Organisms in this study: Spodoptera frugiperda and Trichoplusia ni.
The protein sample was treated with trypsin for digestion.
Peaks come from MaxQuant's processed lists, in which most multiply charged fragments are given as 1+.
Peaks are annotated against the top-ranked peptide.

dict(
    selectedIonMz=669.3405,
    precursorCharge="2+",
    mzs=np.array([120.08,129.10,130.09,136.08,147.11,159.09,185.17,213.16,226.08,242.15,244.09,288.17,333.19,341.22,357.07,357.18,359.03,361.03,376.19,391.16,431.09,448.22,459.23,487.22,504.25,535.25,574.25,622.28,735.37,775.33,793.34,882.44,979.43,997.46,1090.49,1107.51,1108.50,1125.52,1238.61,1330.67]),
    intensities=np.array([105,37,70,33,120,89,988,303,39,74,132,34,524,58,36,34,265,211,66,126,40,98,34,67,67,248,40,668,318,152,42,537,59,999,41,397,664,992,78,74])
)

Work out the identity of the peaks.
y8: 997.46
y9: 1125.52
a2: 185.17
y5: 622.28
y9-NH3: 1108.50
y7: 882.44
y2: 333.19
y9-H2O: 1107.51
y6: 735.37
b2: 213.16
y4: 535.25
internal-QD: 244.09
internal-QDF: 391.16
y1: 147.11
imm F: 120.08
y3: 448.22
imm W: 159.09
y10: 1238.61
internal-IQ: 242.15
y1-NH3: 130.09
internal-IQDF: 504.25
internal-DFL: 376.19
b3: 341.22
y1-H2O: 129.10
internal-IQD: 357.18

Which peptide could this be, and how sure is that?
VIQDFLSSDWK [99%]

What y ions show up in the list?
y1, y2, y3, y4, y5, y6, y7, y8, y9 and y10.

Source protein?
alpha-1,2-Mannosidase (LOC113508487, A0A7E5X3X8, Trichoplusia ni), residues 661 to 671.

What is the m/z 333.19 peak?
Ion y2 is the peak at m/z 333.19: the last 2 residues (WK), charge 1+.